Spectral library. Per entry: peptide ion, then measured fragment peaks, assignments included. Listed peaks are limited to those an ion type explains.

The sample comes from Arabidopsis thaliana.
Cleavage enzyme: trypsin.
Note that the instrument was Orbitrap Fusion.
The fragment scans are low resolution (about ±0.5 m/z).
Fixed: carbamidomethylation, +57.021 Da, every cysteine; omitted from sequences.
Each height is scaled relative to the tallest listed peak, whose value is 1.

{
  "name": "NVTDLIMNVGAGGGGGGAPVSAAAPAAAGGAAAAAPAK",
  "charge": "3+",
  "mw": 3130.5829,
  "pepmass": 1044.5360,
  "MZ": [315.1, 386.3, 457.3, 525.3, 543.4, 547.8, 582.4, 583.3, 656.4, 670.3, 709.4, 727.5, 784.5, 785.5, 787.4, 855.5, 856.5, 869.4, 884.5, 901.5, 926.6, 997.6, 1000.5, 1001.5, 1066.6, 1094.6, 1095.6, 1165.6, 1166.6, 1231.8, 1236.8, 1237.7, 1307.8, 1308.8, 1394.7],
  "y": [0.12, 0.11, 0.05, 0.05, 0.15, 0.15, 0.05, 0.08, 0.12, 0.07, 0.11, 0.10, 0.23, 0.07, 0.06, 0.12, 0.08, 0.07, 0.08, 0.06, 0.22, 0.09, 0.20, 0.11, 0.06, 1.00, 0.46, 0.15, 0.09, 0.13, 0.17, 0.07, 0.06, 0.06, 0.10],
  "label": ["y3 or b3", "y4", "y5", "b5-H2O", "b5", "y14^2", "y7-NH3", "y15^2", "b6", "y8", "y9-H2O", "y9", "y10", "y10+i", "b7", "y11", "y11+i", "b20^2", "b8-NH3", "b8", "y12", "y13", "b9", "b9+i", "y29^2", "y14", "y14+i", "y15", "y15+i", "b30^2", "y16", "y16+i", "y17", "y17+i", "y18"]
}
Reliability: almost certain, 99%